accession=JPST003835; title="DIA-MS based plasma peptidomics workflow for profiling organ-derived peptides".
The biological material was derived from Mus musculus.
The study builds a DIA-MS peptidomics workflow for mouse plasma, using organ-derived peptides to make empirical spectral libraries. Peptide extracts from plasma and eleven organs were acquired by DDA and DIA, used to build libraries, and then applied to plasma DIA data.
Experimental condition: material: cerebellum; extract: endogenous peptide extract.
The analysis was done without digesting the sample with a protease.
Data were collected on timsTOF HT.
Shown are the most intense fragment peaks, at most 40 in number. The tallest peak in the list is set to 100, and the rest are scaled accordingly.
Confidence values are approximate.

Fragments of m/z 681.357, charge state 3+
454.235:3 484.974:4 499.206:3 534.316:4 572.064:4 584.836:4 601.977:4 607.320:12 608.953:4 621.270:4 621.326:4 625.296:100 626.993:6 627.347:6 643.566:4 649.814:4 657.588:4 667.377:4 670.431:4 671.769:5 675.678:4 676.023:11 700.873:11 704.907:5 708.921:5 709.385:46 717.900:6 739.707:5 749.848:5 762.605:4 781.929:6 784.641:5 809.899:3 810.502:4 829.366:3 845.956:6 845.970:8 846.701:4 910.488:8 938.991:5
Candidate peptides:
  [Gln->pyro-Glu]-QLERDPRIKMALQQEGF [fairly confident, 90%]
Modified residues: cyclisation to pyroglutamate on the N-terminus
Calculated mass: 2041.0415 Da
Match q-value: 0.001
Protein: Neuroendocrine convertase 2 (Pcsk2, P21661)
Position in protein: 87-103
Residues whose order the peaks leave open: Q1-D5, P6-L12
Marked peaks: b5 at 625.30, parent-17^3 at 675.68, y12-17^2 at 700.87, y12^2 at 709.39, b12^2 at 717.90, b13^2 at 781.93, b14^2 at 845.96, b15^2 at 910.49, b16^2 at 938.99